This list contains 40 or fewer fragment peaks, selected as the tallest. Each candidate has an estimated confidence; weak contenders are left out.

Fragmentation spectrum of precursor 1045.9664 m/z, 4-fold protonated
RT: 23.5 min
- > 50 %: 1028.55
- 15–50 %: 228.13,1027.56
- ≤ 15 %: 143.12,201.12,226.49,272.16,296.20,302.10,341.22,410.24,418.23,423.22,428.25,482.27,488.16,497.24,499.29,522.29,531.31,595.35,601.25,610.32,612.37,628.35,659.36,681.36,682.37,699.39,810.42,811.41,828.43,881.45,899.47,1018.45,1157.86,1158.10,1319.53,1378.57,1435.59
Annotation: 423.22 = y3+; 522.29 = y4+; 659.36 = y5+; 1018.45 = y8+; 1319.53 = y11+; 1378.57 = y25++; 1435.59 = y26++; 228.13 = b2+; 341.22 = b3+; 428.25 = b4+; 612.37 = b6+; 410.24 = b4-H2O+; 595.35 = b6-NH3+; 272.16 = internal SLA; 302.10 = internal GED
Rank 1: LNLSLAVGEDADINPEEHSNSGAGVENEGEDDEDHVFEK, 90%
Elemental formula: C173H262N48O73; Mass error: +2.4 ppm; Bonds covered: 11 of 38; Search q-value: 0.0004; Residues whose order the peaks leave open: L1-N2, L5-A6, V7-I13, P15-E28, G29-D31, D32-D34, F37-K39

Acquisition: Organism(s): Saccharomyces cerevisiae. The study asks which proteins partner with the F-box protein Dia2 of the SCF-Dia2 ubiquitin ligase in budding yeast, and which partners depend on the Dia2 TPR domain. Protein A-tagged Dia2 or Dia2∆TPR was immunoprecipitated from S-phase cell extracts. Controls were TAP tag alone and TAP-tagged Sld5 of the CMG helicase. IgG bead immunoprecipitation from S-phase yeast extracts; SDS-PAGE on 4-12% Bis-Tris gels; each lane cut into 40 slices, trypsin digested (GeLC40); LC-MS/MS on Orbitrap Exploris 480; Scaffold analysis. Digestion of the proteins employed trypsin. Which instrument? Orbitrap Exploris 480.